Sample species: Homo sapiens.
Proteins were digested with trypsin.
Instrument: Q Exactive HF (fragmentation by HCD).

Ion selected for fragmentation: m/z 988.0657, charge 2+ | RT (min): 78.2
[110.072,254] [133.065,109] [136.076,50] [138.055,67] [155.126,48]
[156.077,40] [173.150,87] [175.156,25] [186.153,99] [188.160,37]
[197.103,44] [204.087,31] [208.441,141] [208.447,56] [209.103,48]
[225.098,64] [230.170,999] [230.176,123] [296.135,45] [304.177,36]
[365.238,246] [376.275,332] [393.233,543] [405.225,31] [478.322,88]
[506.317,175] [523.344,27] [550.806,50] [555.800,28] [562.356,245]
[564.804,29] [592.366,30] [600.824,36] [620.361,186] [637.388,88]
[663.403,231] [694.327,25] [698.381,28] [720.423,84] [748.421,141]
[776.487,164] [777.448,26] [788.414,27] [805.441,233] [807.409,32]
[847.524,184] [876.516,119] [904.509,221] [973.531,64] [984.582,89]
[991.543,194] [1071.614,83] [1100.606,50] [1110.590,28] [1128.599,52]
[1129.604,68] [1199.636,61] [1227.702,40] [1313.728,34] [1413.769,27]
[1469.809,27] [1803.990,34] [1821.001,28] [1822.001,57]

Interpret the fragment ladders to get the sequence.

At charge 2+, a precursor m/z of 988.0657 gives a neutral mass of 1974.117 Da.

y-ion series, C-terminus onward, starting at 19.018 (water plus a proton):
y1 376.275: +357.257 = K(+229.16)
y2 562.356: +186.081 = W
y3 663.403: +101.047 = T
y4 776.487: +113.084 = L/I
y5 847.524: +71.037 = A
y6 984.582: +137.058 = H
y7 1071.614: +87.032 = S
y? 1227.702: +156.088 = a gap that could be R, or G + V
y? 1469.809: +242.107 = a gap that could be E + L/I, or N + Q
Gap from the last y ion to MH+: 505.32 = a gap that could be L/I + Y, after taking off the terminal +229.16

b series | from N-terminus | start H+ (1.007):
b1 393.233: +392.226 = Y with the terminal +229.16
b2 506.317: +113.084 = L/I
b3 620.361: +114.044 = N
b4 748.421: +128.060 = Q
b5 805.441: +57.020 = G
b6 904.509: +99.068 = V
b7 991.543: +87.034 = S
b8 1128.599: +137.056 = H
b9 1199.636: +71.037 = A
b11 1413.769: +214.133 = a gap that could be L/I + T
From the end of the b ladder to the whole peptide (MH+, less water): 543.34 = a gap that could be K(+229.16) + W

matched_peptide = (+229.16)-YINQGVSHALTWK(+229.16); calculated_mass = 1974.109 Da. The mass differences alone cannot distinguish L from I.

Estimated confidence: secure, 99%
Ion assignments: 230.17 [tag ion] | 393.23 [b1+] | 376.28 [y1+] | 110.07 [imm. H] | 365.24 [a1+] | 562.36 [y2+] | 805.44 [b5+] | 663.40 [y3+] | 904.51 [b6+] | 991.54 [b7+] | 620.36 [b3+] | 847.52 [y5+] | 506.32 [b2+] | 776.49 [y4+] | 748.42 [b4+] | 876.52 [a6+] | 984.58 [y6+] | 478.32 [a2+] | 720.42 [a4+] | 1071.61 [y7+] | 1129.60 [b8+ isotope] | 973.53 [b7-H2O+] | 225.10 [internal SH] | 1199.64 [b9+] | 1128.60 [b8+] | 1100.61 [a8+] | 136.08 [imm. Y] | 209.10 [internal HA] | 296.14 [internal SHA] | 197.10 [internal SH-CO] | 1227.70 [y9+] | 592.37 [a3+] | 564.80 [b8++] | 698.38 [b11-H2O++] | 1110.59 [b8-H2O+] | 555.80 [b8-H2O++] | 1469.81 [y11+] | 788.41 [b5-NH3+] | 1413.77 [b11+] | 777.45 [a5+]